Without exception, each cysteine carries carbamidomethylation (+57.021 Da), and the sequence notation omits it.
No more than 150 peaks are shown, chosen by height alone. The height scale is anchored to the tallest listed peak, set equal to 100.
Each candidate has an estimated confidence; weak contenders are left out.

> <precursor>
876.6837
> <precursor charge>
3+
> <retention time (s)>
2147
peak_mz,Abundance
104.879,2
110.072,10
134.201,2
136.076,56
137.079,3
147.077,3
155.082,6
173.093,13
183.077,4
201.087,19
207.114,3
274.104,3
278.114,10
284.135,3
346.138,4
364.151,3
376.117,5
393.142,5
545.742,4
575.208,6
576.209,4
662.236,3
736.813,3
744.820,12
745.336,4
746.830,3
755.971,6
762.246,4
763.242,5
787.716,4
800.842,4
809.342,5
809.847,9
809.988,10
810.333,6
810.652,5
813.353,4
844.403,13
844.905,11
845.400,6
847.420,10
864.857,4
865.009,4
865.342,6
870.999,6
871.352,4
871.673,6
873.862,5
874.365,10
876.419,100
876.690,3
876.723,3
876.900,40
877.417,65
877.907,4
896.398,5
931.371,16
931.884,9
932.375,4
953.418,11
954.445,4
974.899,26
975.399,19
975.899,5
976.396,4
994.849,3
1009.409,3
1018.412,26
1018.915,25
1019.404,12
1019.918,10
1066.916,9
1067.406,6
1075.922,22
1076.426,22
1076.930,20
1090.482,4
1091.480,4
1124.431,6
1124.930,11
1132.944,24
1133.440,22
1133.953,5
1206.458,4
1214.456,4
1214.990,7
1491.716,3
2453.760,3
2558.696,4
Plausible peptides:
1) EAYNDSSDEESSSHHGPGVQCAHQ (99%)
PTMs: only the fixed ones | Bonds covered: 14 of 23 | Protein match: DnaJ homolog subfamily A member 2 (DNAJA2, O60884) | Position in protein: 389-412 | Order taken from the database: E1-A2, S11-H14, P17-A22
Fragment matches: {"147.077": "y1", "284.135": "y2", "896.398": "y8", "953.418": "y9", "1090.482": "y10", "545.742": "y10^2", "744.820": "y14^2", "809.342": "y15^2", "873.862": "y16^2", "931.371": "y17^2", "974.899": "y18^2", "1018.412": "y19^2", "1075.922": "y20^2", "1132.944": "y21^2", "1214.456": "y22^2", "809.988": "y22^3", "201.087": "b2", "364.151": "b3", "800.842": "y15-NH3^2", "864.857": "y16-H2O^2", "1009.409": "y19-H2O^2", "1066.916": "y20-H2O^2", "1124.431": "y21-NH3^2", "183.077": "b2-H2O", "346.138": "b3-H2O", "575.208": "b5-H2O", "662.236": "b6-H2O", "173.093": "a2", "870.999": "p-NH3^3", "155.082": "int. GP", "278.114": "int. YN", "393.142": "int. YND", "110.072": "imm(H)", "136.076": "imm(Y)", "137.079": "imm(Y) isotope", "576.209": "b5-H2O isotope", "809.847": "y15^2 isotope", "975.399": "y18^2 isotope", "975.899": "y18^2 2nd isotope", "976.396": "y18^2 3rd isotope", "1018.915": "y19^2 isotope", "1076.426": "y20^2 isotope", "1076.930": "y20^2 2nd isotope", "1091.480": "y10 isotope", "1124.930": "y21-NH3^2 isotope", "1133.440": "y21^2 isotope"}

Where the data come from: Organism of origin: Homo sapiens. Ion dissociation was performed by HCD.